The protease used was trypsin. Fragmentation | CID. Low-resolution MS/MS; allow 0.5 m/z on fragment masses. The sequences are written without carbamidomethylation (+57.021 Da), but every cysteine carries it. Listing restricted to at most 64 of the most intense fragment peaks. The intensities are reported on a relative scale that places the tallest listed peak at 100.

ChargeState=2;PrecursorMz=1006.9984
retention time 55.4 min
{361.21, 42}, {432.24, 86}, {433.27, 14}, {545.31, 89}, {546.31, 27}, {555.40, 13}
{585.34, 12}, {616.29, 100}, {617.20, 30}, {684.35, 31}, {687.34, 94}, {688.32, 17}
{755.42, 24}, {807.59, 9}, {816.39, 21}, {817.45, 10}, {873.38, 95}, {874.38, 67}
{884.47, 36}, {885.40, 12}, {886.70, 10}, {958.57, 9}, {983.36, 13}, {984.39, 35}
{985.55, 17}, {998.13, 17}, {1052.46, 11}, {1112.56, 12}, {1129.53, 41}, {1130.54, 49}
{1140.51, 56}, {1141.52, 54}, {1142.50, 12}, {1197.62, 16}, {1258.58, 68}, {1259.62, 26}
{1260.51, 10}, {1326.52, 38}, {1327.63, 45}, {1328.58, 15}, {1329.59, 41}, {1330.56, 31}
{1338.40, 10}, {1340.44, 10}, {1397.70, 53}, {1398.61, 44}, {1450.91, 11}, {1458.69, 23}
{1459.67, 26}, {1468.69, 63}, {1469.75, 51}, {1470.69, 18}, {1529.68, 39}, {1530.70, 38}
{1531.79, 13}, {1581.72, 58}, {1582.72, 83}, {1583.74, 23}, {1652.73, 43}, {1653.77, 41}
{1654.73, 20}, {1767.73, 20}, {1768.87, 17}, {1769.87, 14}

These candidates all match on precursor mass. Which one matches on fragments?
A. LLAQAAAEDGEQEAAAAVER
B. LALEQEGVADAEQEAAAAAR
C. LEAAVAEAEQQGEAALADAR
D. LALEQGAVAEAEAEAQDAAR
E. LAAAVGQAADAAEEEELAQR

C; LEAAVAEAEQQGEAALADAR. Matched b and y ion counts: 9 for A, 5 for B, 24 for C, 7 for D and 5 for E.

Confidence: secure
Interpreted peaks: 616.29 y6+, 873.38 y9+, 687.34 y7+, 545.31 y5+, 432.24 y4+, 1258.58 y12+, 874.38 y9+ 13C, 1468.69 b15+, 1581.72 b16+, 1140.51 b11+, 1397.70 b14+, 1469.75 b15+ 13C, 1398.61 b14+ 13C, 1652.73 b17+, 361.21 y3+, 1329.59 y13+, 1129.53 y11+, 1653.77 b17+ 13C, 1529.68 y15+, 1326.52 b13+, 1530.70 y15+ 13C, 884.47 b9+, 684.35 b7+, 1330.56 y13+ 13C, 617.20 y6+ 13C, 546.31 y5+ 13C, 1459.67 y14+ 13C, 1259.62 y12+ 13C, 755.42 b8+, 1458.69 y14+, 816.39 y8+, 1767.73 b18+, 688.32 y7+ 13C, 1768.87 b18+ 13C, 998.13 prec-H2O++, 1197.62 b12+, 433.27 y4+ 13C, 555.40 b6+, 983.36 y10-H2O+, 1112.56 a11+ or y11-NH3+, 885.40 b9+ 13C, 817.45 y8+ 13C